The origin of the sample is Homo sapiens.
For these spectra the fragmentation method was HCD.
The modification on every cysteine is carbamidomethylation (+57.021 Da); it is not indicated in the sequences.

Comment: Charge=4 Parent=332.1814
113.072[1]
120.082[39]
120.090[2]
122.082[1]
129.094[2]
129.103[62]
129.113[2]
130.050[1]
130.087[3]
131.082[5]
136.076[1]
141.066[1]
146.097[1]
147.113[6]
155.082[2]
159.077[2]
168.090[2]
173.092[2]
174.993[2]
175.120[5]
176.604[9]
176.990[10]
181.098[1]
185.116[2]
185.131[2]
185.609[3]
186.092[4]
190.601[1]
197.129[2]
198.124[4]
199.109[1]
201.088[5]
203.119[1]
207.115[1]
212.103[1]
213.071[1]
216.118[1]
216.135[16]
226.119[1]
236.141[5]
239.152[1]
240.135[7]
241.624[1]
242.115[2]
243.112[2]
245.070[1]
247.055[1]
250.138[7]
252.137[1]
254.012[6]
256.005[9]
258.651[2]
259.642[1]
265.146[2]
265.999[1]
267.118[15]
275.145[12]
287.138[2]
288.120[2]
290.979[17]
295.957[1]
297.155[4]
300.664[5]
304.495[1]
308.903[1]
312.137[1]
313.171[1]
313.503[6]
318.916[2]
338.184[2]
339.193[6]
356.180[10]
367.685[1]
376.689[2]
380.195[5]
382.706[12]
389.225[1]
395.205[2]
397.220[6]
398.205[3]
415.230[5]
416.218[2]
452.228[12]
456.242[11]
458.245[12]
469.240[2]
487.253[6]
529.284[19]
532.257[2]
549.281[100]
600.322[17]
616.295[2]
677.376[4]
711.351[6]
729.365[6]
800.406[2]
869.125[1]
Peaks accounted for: immonium F = 120.082; immonium R = 129.113; immonium Y = 136.076; y1 = 175.120; internal-PGG = 212.103; b2-H2O = 239.152; b2-NH3 = 240.135; y5²⁺ = 275.145; internal-QGT = 287.138; b3-NH3 = 297.155; y8³⁺ = 304.495; y2 = 338.184; y6²⁺ = 339.193; y7²⁺ = 382.706; y3 = 395.205; b4-H2O = 397.220; b4-NH3 = 398.205; b4 = 415.230; y4 = 452.228; y8²⁺ = 456.242; y5-NH3 = 532.257; y5 = 549.281; y6 = 677.376
Hits:
1) KQGTFSKPGGYR | 99%
PTMs: none; Molecular formula: C59H92N18O17; Mass error: +5.8 ppm; Intensity explained: 41%; Protein match: Guanylate-binding protein 2 (GBP2, P32456); Species: Homo sapiens; Order not shown by the fragments: K1-T4